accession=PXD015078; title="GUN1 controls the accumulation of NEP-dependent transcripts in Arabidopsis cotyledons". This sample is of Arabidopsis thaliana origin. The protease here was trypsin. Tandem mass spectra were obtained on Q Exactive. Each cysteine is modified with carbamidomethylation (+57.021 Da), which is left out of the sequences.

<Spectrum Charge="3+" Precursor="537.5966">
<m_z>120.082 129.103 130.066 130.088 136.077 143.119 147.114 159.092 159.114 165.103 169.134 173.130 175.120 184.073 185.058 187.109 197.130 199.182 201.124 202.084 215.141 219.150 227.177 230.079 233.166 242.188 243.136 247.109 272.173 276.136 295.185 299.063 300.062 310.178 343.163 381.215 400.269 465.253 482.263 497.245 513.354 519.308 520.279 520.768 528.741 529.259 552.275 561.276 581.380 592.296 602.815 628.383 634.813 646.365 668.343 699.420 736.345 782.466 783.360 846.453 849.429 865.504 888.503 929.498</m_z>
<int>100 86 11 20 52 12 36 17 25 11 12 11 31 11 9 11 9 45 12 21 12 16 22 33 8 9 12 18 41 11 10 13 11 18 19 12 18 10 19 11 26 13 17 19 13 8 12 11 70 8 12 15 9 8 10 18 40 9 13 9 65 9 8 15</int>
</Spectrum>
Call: NDLFQM(+15.99)M(+15.99)ADIKPR
Confidence: 99%
Molecular formula: C68H111N19O22S2
Share of listed intensity explained: 32%
Bond coverage: 11 of 12
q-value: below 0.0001
Annotated peaks: {"imm(F)": 120.08, "y1": 175.12, "a2": 202.08, "b2": 230.08, "y2": 272.17, "b3": 343.16, "y3": 400.27, "y8-CH4SO 2+": 465.25, "y8 2+": 497.25, "y4": 513.35, "y9-H2O 2+": 552.28, "y9 2+": 561.28, "y10-CH4SO 2+": 602.82, "y5": 628.38, "y10 2+": 634.81, "y6": 699.42, "y7": 846.45, "y8-CH4SO": 929.50}